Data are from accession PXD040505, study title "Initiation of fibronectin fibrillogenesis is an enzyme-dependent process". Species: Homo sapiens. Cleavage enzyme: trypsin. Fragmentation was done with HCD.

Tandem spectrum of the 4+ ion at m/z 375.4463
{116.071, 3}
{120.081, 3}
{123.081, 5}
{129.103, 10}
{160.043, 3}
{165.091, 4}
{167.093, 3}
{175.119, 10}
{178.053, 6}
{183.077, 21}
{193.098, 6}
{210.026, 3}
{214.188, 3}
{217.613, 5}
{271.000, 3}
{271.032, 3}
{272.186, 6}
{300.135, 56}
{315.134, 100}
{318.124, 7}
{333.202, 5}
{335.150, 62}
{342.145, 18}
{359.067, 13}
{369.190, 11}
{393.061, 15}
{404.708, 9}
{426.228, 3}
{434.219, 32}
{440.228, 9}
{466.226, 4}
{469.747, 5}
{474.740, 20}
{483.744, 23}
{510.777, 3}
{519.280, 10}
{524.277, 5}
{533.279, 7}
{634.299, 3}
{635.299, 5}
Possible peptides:
1. KWDLH(+57.02)AASVVC(+57.02)R (confidence 0.50)
2. KWD(+57.02)LHAASVVC(+57.02)R (confidence 0.15)
3. (+57.02)-KWDLHAASVVC(+57.02)R (confidence 0.05)
Interpreted peaks under the best match: y1 (175.119); y3++ (217.613); y2-NH3 (318.124); y2 (335.150); b5++ (369.190); b6++ (404.708); y3 (434.219); b7++ (440.228); b8-H2O++ (474.740); b8++ (483.744); b9-H2O++ (524.277)